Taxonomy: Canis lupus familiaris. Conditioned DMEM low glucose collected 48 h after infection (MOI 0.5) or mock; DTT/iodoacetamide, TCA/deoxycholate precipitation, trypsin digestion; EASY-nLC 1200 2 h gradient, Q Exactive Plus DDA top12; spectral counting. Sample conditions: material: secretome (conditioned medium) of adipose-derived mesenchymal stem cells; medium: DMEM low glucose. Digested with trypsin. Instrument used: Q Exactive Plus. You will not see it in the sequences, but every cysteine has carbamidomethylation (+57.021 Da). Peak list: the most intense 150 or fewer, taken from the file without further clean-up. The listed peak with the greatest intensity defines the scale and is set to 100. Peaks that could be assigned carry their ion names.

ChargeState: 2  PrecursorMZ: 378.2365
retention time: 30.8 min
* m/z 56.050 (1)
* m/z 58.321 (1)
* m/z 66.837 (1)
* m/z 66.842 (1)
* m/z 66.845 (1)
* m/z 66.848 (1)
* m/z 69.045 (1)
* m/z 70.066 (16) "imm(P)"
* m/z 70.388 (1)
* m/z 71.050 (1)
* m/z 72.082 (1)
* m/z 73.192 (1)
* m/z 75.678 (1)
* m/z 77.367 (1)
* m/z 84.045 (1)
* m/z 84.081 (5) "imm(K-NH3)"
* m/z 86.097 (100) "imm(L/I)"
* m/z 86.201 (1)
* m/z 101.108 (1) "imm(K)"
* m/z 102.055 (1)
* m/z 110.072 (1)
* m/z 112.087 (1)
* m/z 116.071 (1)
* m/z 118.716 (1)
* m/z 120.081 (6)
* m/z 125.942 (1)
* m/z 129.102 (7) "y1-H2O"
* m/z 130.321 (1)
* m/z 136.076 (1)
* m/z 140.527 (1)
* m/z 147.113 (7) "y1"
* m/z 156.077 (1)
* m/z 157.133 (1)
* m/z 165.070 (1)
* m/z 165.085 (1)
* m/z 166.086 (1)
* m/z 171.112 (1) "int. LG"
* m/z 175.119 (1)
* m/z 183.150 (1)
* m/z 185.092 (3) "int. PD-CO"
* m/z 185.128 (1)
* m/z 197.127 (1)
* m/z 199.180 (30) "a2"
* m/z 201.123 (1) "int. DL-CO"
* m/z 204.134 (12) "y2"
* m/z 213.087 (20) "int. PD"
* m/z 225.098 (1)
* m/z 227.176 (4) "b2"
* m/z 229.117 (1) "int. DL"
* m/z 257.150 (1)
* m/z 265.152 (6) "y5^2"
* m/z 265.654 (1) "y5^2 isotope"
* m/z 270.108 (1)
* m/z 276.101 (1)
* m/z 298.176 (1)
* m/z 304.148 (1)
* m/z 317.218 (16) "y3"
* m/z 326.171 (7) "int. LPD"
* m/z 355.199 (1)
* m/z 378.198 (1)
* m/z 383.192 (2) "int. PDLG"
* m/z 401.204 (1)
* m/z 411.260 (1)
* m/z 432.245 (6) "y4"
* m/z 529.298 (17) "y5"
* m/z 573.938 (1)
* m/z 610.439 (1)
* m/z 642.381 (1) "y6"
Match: ILPDLGK (0.99)
PTMs: none; Theoretical neutral mass: 754.4589 Da; Mass error: -0.6 ppm; Cleavages seen: 6 of 6; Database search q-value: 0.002; Precursor neutral mass: 754.458 Da; Specificity: one end was not made by the enzyme; Order taken from the database: none